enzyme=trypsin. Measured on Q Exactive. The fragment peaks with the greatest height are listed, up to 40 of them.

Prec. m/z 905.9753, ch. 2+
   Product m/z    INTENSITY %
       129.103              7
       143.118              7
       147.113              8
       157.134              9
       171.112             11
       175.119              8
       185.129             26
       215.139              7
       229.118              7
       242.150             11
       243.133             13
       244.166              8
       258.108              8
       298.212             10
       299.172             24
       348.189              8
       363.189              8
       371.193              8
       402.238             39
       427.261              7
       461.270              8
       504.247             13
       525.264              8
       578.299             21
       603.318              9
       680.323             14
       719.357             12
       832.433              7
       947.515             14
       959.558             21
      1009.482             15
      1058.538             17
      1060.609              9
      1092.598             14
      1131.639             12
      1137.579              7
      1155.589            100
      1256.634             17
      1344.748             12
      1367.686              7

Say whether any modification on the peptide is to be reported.
Modifications to report: none.

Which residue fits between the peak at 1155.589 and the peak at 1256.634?
gap=101.045; residue=threonine (T); residue mass=101.048

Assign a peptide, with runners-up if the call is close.
#1 IALEQTPPELGADITDK	high

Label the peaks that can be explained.
- y1-H2O+, 129.103
- int(LG-CO), 143.118
- y1+, 147.113
- a2+, 157.134
- int(LG), 171.112
- b2+, 185.129
- int(IT), 215.139
- int(DI), 229.118
- int(LGA), 242.150
- int(LE), 243.133
- int(EQ), 258.108
- b3+, 298.212
- y3+, 363.189
- int(LEQ), 371.193
- y11++, 578.299
- y7+, 719.357
- y10+, 1058.538
- b10+, 1092.598
- y11-H2O+, 1137.579
- y11+, 1155.589
- y12+, 1256.634

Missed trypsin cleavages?
No missed sites.

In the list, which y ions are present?
y1, y3, y7, y10, y11 and y12.

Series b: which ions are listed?
b2, b3 and b10.

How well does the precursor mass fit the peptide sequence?
Error in ppm: 0.0 (calculated m/z 905.9753).